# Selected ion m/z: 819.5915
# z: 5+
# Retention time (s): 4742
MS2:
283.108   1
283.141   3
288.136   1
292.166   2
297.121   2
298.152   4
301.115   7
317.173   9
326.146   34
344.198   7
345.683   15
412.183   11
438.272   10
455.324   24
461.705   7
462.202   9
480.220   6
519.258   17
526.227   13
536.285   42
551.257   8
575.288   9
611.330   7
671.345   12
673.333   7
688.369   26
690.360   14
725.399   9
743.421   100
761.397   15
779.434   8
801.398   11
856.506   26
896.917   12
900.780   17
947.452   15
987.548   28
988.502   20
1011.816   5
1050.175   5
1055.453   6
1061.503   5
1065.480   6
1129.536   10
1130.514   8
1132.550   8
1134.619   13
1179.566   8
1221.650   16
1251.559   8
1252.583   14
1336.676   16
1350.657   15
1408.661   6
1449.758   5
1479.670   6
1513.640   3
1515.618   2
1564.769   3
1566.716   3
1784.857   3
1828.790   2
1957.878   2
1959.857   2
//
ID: PIPNNPGAGENAFDPVFVKDDDGYDLDSFMIPAHYKK (99%)
Modified residues: none | Molecular formula: C186H269N45O58S | Mass error: +0.2 ppm | Explained intensity: 68% | Cleavages seen: 18 of 36 | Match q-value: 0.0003 | Protein match: Hypoxanthine phosphoribosyltransferase (PF3D7_1012400, Q8IJS1) | Organism: Plasmodium falciparum | Measured neutral mass: 4092.921 Da | Stretches of unproven order: P1-N5, P6-G7, G9-E10, F13-D14, P15-V18, G23-D25, P32-H34, Y35-K37
Fragment ions: {"int(PGAG)": 283.141, "int(YK)": 292.166, "int(GEN)": 301.115, "int(PNN)": 326.146, "int(PVF)": 344.198, "int(PGAGE)": 412.183, "y3": 438.272, "int(ENAF)": 462.202, "int(PNNPG)": 480.220, "b5-NH3": 519.258, "int(PGAGEN)": 526.227, "b5": 536.285, "int(PNNPGA)": 551.257, "y10 2+": 611.330, "b7-NH3": 673.333, "b7": 690.360, "y6": 743.421, "b8": 761.397, "b9-NH3": 801.398, "y7": 856.506, "y23 3+": 900.780, "b10": 947.452, "y8": 987.548, "y26 3+": 1011.816, "b11": 1061.503, "y18 2+": 1065.480, "y19 2+": 1129.536, "b12": 1132.550, "y9": 1134.619, "y10": 1221.650, "y11": 1336.676, "y23 2+": 1350.657, "y12": 1449.758, "y15": 1784.857}

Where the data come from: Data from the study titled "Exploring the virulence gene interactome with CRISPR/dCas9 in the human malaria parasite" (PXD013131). This one is from Plasmodium falciparum 3D7. The sample: strain: 3D7. Digestion protease: trypsin. For these measurements the instrument was Q Exactive HF-X and fragmentation was done by HCD.